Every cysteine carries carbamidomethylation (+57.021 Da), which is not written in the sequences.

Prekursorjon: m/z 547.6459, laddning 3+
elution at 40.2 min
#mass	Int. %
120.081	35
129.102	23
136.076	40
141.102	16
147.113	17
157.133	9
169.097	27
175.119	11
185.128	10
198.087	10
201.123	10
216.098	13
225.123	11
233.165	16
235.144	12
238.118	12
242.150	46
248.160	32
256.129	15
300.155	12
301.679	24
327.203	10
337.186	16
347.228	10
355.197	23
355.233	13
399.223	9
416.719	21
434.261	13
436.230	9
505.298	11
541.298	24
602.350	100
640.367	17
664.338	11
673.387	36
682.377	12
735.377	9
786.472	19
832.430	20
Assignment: IQIADVSQLAPASVTK (99%)
Chemical formula: C72H125N19O24
Calculated mass: 1639.9145 Da
Mass error: +0.8 ppm
Explained intensity: 71%
Backbone bonds with an ion: 12 of 15
Protein match: N-acetylglucosamine repressor (nagC, B6EHL4)
Position in protein: 33-48
Stretches of unproven order: I1-Q2, A4-D5, S7-Q8
Marked peaks: 129.10 -> y1-H2O, 141.10 -> AP-CO internal, 147.11 -> y1, 157.13 -> IA-CO internal, 169.10 -> AP internal, 185.13 -> IA internal, 198.09 -> SQ-H2O internal, 201.12 -> VT internal, 216.10 -> SQ internal, 225.12 -> b2-NH3, 238.12 -> PAS-H2O internal, 242.15 -> b2, 248.16 -> y2, 256.13 -> PAS internal, 300.16 -> IAD internal, 301.68 -> y6²⁺, 347.23 -> y3, 355.20 -> PASV internal, 355.23 -> b3, 399.22 -> IADV internal, 434.26 -> y4, 505.30 -> y5, 541.30 -> b5, 602.35 -> y6, 640.37 -> b6, 673.39 -> y7, 786.47 -> y8
Another precursor seems to contribute: IFPAIDFNR (2+, m/z 546.80): 175.12 -> y1, 436.23 -> y3, 664.34 -> y5, 735.38 -> y6, 832.43 -> y7

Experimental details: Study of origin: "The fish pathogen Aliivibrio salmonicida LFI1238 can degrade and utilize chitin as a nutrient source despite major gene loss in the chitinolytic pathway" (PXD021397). This sample is of Aliivibrio salmonicida LFI1238 origin. Sample conditions: strain: LFI1238; medium: minimal medium with 1% beta-chitin as sole carbon source; time: mid-exponential phase. The protease used was trypsin. Instrument = Q Exactive; fragmentation = HCD.